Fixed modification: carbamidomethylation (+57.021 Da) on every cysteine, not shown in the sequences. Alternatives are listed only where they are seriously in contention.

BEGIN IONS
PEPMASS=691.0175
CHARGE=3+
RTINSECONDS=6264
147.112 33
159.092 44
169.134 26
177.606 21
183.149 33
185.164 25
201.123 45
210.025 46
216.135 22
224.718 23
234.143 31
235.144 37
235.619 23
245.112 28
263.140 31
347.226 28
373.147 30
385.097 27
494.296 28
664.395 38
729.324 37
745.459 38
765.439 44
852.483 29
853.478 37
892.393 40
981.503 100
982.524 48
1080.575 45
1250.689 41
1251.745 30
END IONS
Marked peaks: 147.112 y1, 234.143 y2, 347.226 y3, 494.296 y4, 664.395 y6, 765.439 y7, 852.483 y8, 981.503 y9, 1080.575 y10, 373.147 b3, 729.324 b7, 892.393 b8, 216.135 y2-H2O, 201.123 LS internal, 159.092 immonium W
Proposed sequence: WDAVGAEYVVESTGLFLSK 0.99
PTMs: none
Calculated mass: 2070.0310 Da
Matched intensity: 54%
Measured neutral mass: 2070.031 Da

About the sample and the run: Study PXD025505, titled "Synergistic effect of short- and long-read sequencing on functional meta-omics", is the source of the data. Proteins co-extracted from frozen feces (Qiagen AllPrep, APP buffer precipitation); 1 µg run into one SDS gel band, in-gel reduction, alkylation and trypsin digestion; nanoLC-MS/MS with a 120 min gradient on a Q Exactive HF, data-dependent top-10. The sample: organism: human gut metagenome; material: feces; clinical group: healthy; extract: protein fraction from sequential DNA/RNA/protein extraction, in-gel tryptic digest. Protease for the digest: trypsin. Acquisition was done on Q Exactive HF.